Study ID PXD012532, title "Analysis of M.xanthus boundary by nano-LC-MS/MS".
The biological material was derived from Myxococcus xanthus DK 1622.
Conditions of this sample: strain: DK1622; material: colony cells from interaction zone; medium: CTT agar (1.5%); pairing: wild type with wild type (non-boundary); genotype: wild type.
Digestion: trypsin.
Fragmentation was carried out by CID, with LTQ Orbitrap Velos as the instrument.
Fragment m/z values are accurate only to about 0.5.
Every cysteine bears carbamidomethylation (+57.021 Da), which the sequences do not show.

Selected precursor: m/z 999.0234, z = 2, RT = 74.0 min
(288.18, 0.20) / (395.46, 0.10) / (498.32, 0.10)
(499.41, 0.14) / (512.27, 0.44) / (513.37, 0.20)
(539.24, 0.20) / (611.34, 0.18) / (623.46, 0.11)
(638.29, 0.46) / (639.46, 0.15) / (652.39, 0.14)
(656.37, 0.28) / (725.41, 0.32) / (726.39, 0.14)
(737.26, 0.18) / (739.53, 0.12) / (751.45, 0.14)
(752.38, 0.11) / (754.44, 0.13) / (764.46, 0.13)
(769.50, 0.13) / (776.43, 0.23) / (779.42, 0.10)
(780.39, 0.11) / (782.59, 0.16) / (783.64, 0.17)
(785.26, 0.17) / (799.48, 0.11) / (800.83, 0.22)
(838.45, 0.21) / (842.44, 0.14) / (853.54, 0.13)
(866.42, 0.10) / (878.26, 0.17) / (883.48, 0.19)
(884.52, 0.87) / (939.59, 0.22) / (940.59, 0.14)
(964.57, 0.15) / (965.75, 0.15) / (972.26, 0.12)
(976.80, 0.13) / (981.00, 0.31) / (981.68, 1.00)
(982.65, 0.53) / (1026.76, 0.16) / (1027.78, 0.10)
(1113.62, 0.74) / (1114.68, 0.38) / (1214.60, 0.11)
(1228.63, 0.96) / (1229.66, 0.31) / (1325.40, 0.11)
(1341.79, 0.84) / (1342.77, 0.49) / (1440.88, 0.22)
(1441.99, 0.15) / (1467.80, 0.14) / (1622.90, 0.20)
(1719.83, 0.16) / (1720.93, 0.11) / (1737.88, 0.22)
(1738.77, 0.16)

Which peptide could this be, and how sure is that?
ELADQVIDSSTLNVHDLK (90%)

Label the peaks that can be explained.
y4 (512.27) | y4 isotope (513.37) | b5-H2O (539.24) | y5 (611.34) | b6-H2O (638.29) | b6-H2O isotope (639.46) | b6 (656.37) | y6 (725.41) | y6 isotope (726.39) | b7-H2O (751.45) | b7 (769.50) | y14 2+ (785.26) | y7 (838.45) | y15 2+ (842.44) | b8-H2O (866.42) | y16 2+ (878.26) | b8 (884.52) | y8 (939.59) | y8 isotope (940.59) | y10 (1113.62) | y10 isotope (1114.68) | y11 (1228.63) | y11 isotope (1229.66) | y12 (1341.79) | y12 isotope (1342.77) | y13 (1440.88) | y13 isotope (1441.99) | b14-H2O (1467.80) | b15 (1622.90) | b16-H2O (1719.83) | b16-H2O isotope (1720.93) | b16 (1737.88) | b16 isotope (1738.77)

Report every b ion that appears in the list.
b6, b7, b8, b15 and b16.

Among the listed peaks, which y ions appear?
y4, y5, y6, y7, y8, y10, y11, y12, y13, y14, y15 and y16.